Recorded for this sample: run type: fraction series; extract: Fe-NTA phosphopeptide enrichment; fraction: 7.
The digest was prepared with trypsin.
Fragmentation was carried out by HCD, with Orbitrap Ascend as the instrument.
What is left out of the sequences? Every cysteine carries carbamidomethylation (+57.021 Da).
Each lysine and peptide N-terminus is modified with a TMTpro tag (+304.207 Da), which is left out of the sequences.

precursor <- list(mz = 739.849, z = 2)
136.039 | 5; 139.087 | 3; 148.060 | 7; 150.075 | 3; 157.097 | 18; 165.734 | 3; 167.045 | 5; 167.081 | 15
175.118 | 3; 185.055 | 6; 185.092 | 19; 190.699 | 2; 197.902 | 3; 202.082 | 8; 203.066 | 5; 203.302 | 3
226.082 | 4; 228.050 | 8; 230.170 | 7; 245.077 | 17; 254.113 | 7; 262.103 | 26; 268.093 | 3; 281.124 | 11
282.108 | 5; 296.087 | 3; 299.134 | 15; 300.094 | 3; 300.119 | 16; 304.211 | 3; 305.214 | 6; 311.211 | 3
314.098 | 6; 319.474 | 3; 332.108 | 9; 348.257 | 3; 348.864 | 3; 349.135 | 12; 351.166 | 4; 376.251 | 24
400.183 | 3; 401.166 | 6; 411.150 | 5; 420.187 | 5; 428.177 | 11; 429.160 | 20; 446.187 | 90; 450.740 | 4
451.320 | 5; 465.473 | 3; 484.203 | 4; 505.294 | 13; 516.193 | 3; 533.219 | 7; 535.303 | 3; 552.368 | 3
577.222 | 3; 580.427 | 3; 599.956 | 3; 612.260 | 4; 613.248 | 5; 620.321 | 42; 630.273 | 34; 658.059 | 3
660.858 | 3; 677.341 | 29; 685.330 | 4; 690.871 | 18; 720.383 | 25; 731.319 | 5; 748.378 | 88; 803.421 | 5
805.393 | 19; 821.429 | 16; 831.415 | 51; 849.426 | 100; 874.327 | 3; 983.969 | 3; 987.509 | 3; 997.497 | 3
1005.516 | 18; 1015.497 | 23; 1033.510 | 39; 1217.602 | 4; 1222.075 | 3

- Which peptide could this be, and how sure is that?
  AEDGATPSPSNE, probability 0.99

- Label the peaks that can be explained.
  y1 at 148.060; int PS-28 at 157.097; int PS-18 at 167.081; int PS at 185.092; int SN at 202.082; y2-17 at 245.077; y2 at 262.103; int PSN-18 at 281.124; int PSN at 299.134; tag ion at 305.214; y3-17 at 332.108; a1 at 348.257; y3 at 349.135; b1 at 376.251; y4-18 at 428.177; y4-17 at 429.160; y4 at 446.187; b2 at 505.294; y5-17 at 516.193; y5 at 533.219; y6-18 at 612.260; y6-17 at 613.248; b3 at 620.321; y6 at 630.273; b4 at 677.341; a5 at 720.383; y7 at 731.319; b5 at 748.378; a6 at 821.429; b6-18 at 831.415; b6 at 849.426; a8 at 1005.516; b8-18 at 1015.497; b8 at 1033.510; b10 at 1217.602

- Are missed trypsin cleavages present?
  Missed cleavages: none.

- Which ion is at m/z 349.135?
  m/z 349.135, ion y3, the last 3 residues (SNE), charge 1+.

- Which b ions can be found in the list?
  b1, b2, b3, b4, b5, b6, b8 and b10.

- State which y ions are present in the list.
  y1, y2, y3, y4, y5, y6 and y7.